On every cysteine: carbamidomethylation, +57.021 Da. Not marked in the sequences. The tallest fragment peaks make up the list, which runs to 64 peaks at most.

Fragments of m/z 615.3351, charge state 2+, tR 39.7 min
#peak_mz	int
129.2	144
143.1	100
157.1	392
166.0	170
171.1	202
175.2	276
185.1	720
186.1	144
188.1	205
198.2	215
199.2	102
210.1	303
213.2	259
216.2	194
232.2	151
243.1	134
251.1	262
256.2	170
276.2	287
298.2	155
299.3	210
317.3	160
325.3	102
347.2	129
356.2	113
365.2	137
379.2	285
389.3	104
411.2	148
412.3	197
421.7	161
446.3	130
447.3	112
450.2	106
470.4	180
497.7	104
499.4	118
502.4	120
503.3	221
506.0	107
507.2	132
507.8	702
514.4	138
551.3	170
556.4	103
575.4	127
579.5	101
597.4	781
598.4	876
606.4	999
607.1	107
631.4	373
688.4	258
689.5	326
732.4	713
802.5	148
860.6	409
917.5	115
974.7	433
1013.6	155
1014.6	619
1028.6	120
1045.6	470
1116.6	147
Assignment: IAANQTQNITR, probability 99%
Molecular formula: C50H88N18O18 | Precursor mass error: +2.6 ppm | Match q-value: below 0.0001 | Neutral mass: 1228.656 Da | Order not fixed by the main ion series: none
Annotation: 175.2 = y1 | 276.2 = y2 | 389.3 = y3 | 503.3 = y4 | 631.4 = y5 | 732.4 = y6 | 860.6 = y7 | 974.7 = y8 | 1045.6 = y9 | 1116.6 = y10 | 185.1 = b2 | 256.2 = b3 | 1028.6 = y9-NH3 | 157.1 = a2 | 606.4 = parent-H2O²⁺

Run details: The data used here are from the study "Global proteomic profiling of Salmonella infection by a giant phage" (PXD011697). The material is from Salmonella phage SPN3US. Sample conditions: material: cells; medium: M9CA medium with glucose. enzyme=trypsin. Spectra were acquired on Orbitrap Fusion Lumos. Fragments were measured at unit resolution, so match them within 0.5 m/z.